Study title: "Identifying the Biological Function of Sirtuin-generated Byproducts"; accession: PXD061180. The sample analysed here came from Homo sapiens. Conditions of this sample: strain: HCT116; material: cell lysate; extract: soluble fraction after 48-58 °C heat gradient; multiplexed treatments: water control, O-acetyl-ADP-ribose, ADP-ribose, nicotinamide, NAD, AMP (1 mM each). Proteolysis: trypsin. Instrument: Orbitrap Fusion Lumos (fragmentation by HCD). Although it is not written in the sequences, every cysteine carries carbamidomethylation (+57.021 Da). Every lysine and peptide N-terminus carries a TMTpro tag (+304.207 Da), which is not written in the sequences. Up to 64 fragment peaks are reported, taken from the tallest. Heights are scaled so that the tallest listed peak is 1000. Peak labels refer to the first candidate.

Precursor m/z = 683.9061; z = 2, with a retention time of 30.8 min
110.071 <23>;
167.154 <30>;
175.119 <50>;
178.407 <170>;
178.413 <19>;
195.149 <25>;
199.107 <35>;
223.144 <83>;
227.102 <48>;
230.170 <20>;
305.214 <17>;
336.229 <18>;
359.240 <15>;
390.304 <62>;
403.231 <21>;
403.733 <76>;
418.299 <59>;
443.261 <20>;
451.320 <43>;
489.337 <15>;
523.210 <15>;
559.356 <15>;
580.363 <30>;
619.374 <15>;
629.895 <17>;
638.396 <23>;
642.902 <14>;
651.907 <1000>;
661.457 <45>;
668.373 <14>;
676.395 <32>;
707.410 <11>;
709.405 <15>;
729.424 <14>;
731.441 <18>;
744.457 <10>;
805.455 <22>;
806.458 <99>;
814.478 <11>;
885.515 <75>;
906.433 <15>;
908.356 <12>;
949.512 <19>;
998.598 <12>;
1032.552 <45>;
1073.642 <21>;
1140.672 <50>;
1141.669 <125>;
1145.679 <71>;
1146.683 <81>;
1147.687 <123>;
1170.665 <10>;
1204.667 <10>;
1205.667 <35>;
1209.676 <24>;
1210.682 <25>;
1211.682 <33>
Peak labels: 175.119 y1 | 359.240 y3 | 559.356 y5 | 731.441 y7 | 949.512 y9 | 418.299 b1 | 489.337 b2 | 707.410 b4 | 443.261 y4-NH3 | 814.478 y8-CH4SO | 885.515 y9-CH4SO | 744.457 b5-CH4SO | 390.304 a1 | 651.907 p-CH4SO++ | 305.214 cleaved tag
Sequence: IAM(+15.99)ATVTALR (90%)
Mods: oxidation on M3 | Explained intensity: 46% | Backbone bonds with an ion: 7 of 9 | Neutral mass: 1365.798 Da | Cleavage: one end was not made by the enzyme | Order not shown by the fragments: V6-T7, A8-L9